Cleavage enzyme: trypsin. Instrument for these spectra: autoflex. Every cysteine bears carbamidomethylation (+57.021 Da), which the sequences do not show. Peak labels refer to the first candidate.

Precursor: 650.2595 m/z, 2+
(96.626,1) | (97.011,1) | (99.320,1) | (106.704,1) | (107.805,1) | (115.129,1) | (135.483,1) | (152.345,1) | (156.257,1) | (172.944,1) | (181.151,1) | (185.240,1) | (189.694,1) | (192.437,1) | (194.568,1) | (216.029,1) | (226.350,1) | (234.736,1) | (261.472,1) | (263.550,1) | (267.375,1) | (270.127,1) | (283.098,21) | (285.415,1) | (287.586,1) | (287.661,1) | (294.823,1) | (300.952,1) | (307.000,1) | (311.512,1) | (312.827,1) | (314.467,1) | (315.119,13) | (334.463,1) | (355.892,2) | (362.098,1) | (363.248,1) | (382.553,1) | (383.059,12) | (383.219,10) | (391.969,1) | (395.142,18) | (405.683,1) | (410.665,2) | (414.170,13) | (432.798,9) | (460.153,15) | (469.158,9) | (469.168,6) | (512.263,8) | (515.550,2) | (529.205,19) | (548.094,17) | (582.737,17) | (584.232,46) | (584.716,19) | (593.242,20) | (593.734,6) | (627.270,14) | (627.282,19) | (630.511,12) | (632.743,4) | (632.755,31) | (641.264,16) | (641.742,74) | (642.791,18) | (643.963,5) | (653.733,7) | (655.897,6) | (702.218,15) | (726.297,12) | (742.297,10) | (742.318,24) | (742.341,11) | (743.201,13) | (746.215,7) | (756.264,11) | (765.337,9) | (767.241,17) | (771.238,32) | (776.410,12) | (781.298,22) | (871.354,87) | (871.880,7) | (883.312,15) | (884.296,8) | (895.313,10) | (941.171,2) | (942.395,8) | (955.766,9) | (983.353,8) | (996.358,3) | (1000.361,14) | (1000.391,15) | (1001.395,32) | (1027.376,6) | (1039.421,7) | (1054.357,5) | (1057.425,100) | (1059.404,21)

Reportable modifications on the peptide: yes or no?
No modification to report.

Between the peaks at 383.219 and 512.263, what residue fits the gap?
Between the peaks lies a gap of 129.044, matching glutamate (E), for which the residue mass is 129.043.

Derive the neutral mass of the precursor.
Multiplying (m/z − 1.00728) by 2 gives a neutral mass of 1298.504 Da.

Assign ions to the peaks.
283.098  b4-NH3
383.219  y3
512.263  y4
529.205  y9++
584.232  y10-H2O++
593.242  y10++
627.282  y5
641.264  prec-H2O++
641.742  prec-NH3++
742.318  y6
771.238  b8-NH3
871.354  y7
983.353  y8-NH3
1000.391  y8
1039.421  y9-H2O
1054.357  b10
1057.425  y9

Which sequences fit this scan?
GGQGEEDDEHAR
ID confidence: 99%

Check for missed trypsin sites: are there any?
Missed sites: 0.